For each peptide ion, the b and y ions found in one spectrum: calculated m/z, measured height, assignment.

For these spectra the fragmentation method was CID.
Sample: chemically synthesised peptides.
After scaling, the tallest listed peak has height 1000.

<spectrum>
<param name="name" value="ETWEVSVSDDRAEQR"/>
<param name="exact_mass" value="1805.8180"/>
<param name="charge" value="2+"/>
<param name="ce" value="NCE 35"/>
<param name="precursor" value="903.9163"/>
<mz_values>303.178 417.177 432.220 488.726 503.257 538.260 546.219 581.776 631.310 645.288 659.358 688.310 732.320 774.385 788.871 831.388 839.395 889.412 918.420 976.444 1033.447 1075.513 1148.474 1162.545 1261.613 1304.575 1375.612 1504.655 1576.735 1632.714</mz_values>
<intensity_values>400 123 62 108 446 46 185 169 446 123 1000 46 108 892 154 123 692 277 46 62 46 15 123 46 46 31 62 523 15 169</intensity_values>
<ion>"y2" "b3" "y3" "y8(2+)" "y4" "y9(2+)" "b4" "y10(2+)" "y11(2+)" "b5" "y5" "b12(2+)" "b6" "y6" "y13(2+)" "b7" "y14(2+)" "y7" "b8" "y8" "b9" "y9" "b10" "y10" "y11" "b11" "b12" "b13" "y13" "b14"</ion>
</spectrum>

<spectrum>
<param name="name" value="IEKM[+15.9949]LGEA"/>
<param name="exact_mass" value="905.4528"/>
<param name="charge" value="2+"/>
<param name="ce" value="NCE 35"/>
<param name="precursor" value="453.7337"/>
<mz_values>219.098 243.134 276.119 344.689 371.229 389.203 397.192 409.210 518.264 536.238 631.348 664.333 688.370 793.376 817.412</mz_values>
<intensity_values>20 380 50 10 30 40 20 690 20 20 160 1000 70 210 40</intensity_values>
<ion>"y2" "b2" "y3" "b6(2+)" "b3" "y4" "y7(2+)" "b7(2+)" "b4" "y5" "b5" "y6" "b6" "y7" "b7"</ion>
</spectrum>

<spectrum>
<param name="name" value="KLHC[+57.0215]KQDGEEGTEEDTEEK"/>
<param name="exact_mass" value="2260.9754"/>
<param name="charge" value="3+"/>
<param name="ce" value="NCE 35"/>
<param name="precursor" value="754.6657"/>
<mz_values>242.186 276.155 334.189 379.245 398.218 405.198 440.183 455.732 484.243 490.706 506.246 539.276 548.764 583.738 613.285 621.273 641.796 648.260 667.371 676.770 692.320 734.284 750.315 795.429 798.313 821.362 862.361 879.358 910.456 929.400 942.376 967.478 980.405 993.921 1010.905 1037.427 1058.442 1067.448 1096.520 1166.469 1225.563 1282.584 1295.512 1352.534 1467.561 1723.714</mz_values>
<intensity_values>80 180 10 190 70 30 30 500 60 20 600 200 450 10 770 240 260 20 180 30 250 80 20 60 30 170 150 1000 140 70 360 60 300 830 780 900 470 500 80 390 50 10 30 280 50 10</intensity_values>
<ion>"b2" "y2" "b5(2+)" "b3" "b6(2+)" "y3" "y7(2+)" "b7(2+)" "b8(2+)" "y8(2+)" "y4" "b4" "b9(2+)" "y10(2+)" "b10(2+)" "y5" "b11(2+)" "y11(2+)" "b5" "y12(2+)" "b12(2+)" "y13(2+)" "y6" "b6" "y14(2+)" "b14(2+)" "y15(2+)" "y7" "b7" "b16(2+)" "y16(2+)" "b8" "y8" "b17(2+)" "y17(2+)" "y9" "b18(2+)" "y18(2+)" "b9" "y10" "b10" "b11" "y11" "y12" "y13" "y15"</ion>
</spectrum>

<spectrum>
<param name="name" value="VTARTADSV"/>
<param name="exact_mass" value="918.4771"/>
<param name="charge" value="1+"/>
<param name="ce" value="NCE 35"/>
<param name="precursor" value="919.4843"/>
<mz_values>428.262 600.346 715.373 802.405 820.416</mz_values>
<intensity_values>20 10 1000 50 220</intensity_values>
<ion>"b4" "b6" "b7" "b8" "y8"</ion>
</spectrum>

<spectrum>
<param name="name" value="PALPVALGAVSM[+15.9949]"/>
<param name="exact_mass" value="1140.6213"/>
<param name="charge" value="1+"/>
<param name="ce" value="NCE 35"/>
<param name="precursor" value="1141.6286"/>
<mz_values>352.154 379.234 478.302 480.212 549.340 593.296 662.424 664.333 719.445 763.402 790.482 860.455 889.551 973.539 1044.576</mz_values>
<intensity_values>10 10 80 40 240 190 560 270 210 20 570 1000 10 410 30</intensity_values>
<ion>"y3" "b4" "b5" "y5" "b6" "y6" "b7" "y7" "b8" "y8" "b9" "y9" "b10" "y10" "y11"</ion>
</spectrum>

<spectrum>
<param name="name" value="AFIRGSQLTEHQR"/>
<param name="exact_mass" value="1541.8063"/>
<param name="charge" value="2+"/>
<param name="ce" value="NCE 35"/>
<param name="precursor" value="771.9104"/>
<mz_values>219.113 303.178 332.197 380.709 440.236 487.775 488.298 499.754 528.265 545.319 552.296 569.279 606.316 620.825 632.352 662.858 670.327 684.855 736.392 760.410 783.411 873.494 911.469 974.542 998.501 1055.523 1103.584 1240.643 1324.708 1368.702</mz_values>
<intensity_values>10 60 40 40 670 10 190 20 40 30 30 120 110 100 70 70 230 360 80 100 140 120 90 120 140 720 1000 220 20 270</intensity_values>
<ion>"b2" "y2" "b3" "b7(2+)" "y3" "b9(2+)" "b4" "y8(2+)" "y9(2+)" "b5" "b10(2+)" "y4" "y10(2+)" "b11(2+)" "b6" "y11(2+)" "y5" "b12(2+)" "y12(2+)" "b7" "y6" "b8" "y7" "b9" "y8" "y9" "b10" "b11" "y11" "b12"</ion>
</spectrum>

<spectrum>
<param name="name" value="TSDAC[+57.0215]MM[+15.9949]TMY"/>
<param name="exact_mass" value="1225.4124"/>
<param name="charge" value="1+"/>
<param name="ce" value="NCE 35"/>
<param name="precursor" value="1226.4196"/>
<mz_values>666.222 692.245 813.258 852.276 914.305 1045.346</mz_values>
<intensity_values>95 95 190 143 190 1000</intensity_values>
<ion>"b6" "y5" "b7" "y6" "b8" "b9"</ion>
</spectrum>

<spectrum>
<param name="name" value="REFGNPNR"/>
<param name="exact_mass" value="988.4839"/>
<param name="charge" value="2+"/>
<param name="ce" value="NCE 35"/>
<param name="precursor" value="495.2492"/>
<mz_values>175.119 286.151 351.172 386.215 417.199 433.219 490.241 557.279 604.284 701.337 704.347 815.379 833.390</mz_values>
<intensity_values>344 125 62 281 31 62 62 156 1000 62 531 688 469</intensity_values>
<ion>"y1" "b2" "b6(2+)" "y3" "y7(2+)" "b3" "b4" "y5" "b5" "b6" "y6" "b7" "y7"</ion>
</spectrum>

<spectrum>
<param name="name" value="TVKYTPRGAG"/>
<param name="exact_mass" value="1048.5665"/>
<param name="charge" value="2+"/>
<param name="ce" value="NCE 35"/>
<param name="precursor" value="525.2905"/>
<mz_values>201.123 329.218 423.745 425.233 452.256 457.252 474.767 487.775 492.282 558.299 593.329 721.363 846.483 849.458</mz_values>
<intensity_values>30 50 60 1000 30 130 90 150 140 300 50 730 20 210</intensity_values>
<ion>"b2" "b3" "b7(2+)" "y8(2+)" "b8(2+)" "y5" "y9(2+)" "b9(2+)" "b4" "y6" "b5" "y7" "b7" "y8"</ion>
</spectrum>